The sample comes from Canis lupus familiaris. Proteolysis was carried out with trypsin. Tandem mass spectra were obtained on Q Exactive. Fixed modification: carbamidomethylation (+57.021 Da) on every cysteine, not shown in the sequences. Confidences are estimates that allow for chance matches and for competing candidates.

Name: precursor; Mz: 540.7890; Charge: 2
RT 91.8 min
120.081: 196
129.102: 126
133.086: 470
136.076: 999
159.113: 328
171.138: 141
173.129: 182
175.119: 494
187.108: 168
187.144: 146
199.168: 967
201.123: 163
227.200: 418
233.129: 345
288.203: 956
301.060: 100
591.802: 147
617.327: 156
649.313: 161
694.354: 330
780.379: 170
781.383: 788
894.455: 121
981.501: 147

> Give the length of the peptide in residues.
Number of residues: 10.

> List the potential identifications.
VSLSGAYDLR, probability 0.99

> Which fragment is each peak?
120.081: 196 ?
129.102: 126 ?
133.086: 470 ?
136.076: 999 imm(Y)
159.113: 328 a2
171.138: 141 ?
173.129: 182 internal-SL-CO
175.119: 494 y1
187.108: 168 b2
187.144: 146 ?
199.168: 967 ?
201.123: 163 internal-SL
227.200: 418 ?
233.129: 345 ?
288.203: 956 y2
301.060: 100 ?
591.802: 147 ?
617.327: 156 ?
649.313: 161 ?
694.354: 330 y6
780.379: 170 ?
781.383: 788 y7
894.455: 121 ?
981.501: 147 y9

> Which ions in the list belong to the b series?
b2.

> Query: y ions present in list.
y1, y2, y6, y7 and y9.